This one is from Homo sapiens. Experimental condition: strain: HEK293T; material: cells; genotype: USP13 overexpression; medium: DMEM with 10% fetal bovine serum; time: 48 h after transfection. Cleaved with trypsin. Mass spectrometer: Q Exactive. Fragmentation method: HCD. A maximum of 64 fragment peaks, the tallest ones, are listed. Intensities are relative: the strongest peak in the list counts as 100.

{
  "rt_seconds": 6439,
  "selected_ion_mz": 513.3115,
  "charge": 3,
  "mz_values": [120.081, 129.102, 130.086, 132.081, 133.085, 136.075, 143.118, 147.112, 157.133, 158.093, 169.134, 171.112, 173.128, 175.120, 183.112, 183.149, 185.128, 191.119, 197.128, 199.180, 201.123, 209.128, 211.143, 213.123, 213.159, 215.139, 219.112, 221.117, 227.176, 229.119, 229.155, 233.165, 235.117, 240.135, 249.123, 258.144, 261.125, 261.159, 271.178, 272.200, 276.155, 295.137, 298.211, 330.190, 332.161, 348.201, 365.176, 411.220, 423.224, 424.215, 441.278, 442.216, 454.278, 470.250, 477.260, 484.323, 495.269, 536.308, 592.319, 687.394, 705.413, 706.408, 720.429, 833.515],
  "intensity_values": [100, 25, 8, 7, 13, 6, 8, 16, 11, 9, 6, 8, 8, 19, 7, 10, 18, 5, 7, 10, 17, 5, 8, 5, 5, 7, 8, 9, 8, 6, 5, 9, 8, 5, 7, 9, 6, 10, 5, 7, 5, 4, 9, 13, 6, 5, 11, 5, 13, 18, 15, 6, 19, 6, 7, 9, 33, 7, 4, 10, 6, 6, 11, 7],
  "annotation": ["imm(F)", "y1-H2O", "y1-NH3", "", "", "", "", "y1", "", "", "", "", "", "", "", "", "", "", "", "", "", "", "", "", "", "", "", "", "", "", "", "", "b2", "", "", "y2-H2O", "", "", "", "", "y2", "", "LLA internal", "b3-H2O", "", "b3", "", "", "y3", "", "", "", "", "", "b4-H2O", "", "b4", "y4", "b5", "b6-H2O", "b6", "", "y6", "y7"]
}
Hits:
1. HPLFPLLALLFEK: weak, 50%
2. HPLFPLLALIFEK: weak, 50%
Mass alone cannot separate the I and L versions.
Neutral mass: 1536.913 Da